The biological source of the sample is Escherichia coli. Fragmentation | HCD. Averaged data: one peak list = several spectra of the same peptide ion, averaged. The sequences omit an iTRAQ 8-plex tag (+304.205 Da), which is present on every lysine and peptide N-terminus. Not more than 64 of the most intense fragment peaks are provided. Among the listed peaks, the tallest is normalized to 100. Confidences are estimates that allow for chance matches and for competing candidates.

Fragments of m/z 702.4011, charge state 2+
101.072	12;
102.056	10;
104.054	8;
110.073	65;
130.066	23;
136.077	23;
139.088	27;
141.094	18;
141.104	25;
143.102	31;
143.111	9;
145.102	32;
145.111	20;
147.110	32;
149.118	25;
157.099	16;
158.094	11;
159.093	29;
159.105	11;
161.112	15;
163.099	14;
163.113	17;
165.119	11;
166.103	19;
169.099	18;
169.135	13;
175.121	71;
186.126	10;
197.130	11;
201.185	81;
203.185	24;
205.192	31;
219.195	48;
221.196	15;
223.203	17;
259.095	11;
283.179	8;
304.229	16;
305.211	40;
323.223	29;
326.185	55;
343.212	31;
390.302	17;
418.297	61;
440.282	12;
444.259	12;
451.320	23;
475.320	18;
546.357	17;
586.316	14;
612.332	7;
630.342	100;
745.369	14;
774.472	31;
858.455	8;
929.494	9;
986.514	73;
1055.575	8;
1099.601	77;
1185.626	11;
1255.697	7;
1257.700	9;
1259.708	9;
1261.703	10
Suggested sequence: IGALDWTPAR
Certainty: 99%
Chemical formula: C57[13C]7H102N17[15N]O17; Matched intensity: 38%; Backbone bonds with an ion: 8 of 9; From protein: NADH-quinone oxidoreductase subunit A (nuoA, P0AFC3); Order taken from the database: P8-A9
Fragment annotation:
- y5, 630.342
- y9, 986.514
- y1, 175.121
- b1, 418.297
- y3-17, 326.185
- tag ion, 305.211
- b5, 774.472
- y3, 343.212
- W immonium, 159.093
- b2, 475.320
- b3, 546.357
- a1, 390.302
- y6, 745.369
- y4, 444.259
- y1-17, 158.094
- y8, 929.494
- y7, 858.455
- y5-18, 612.332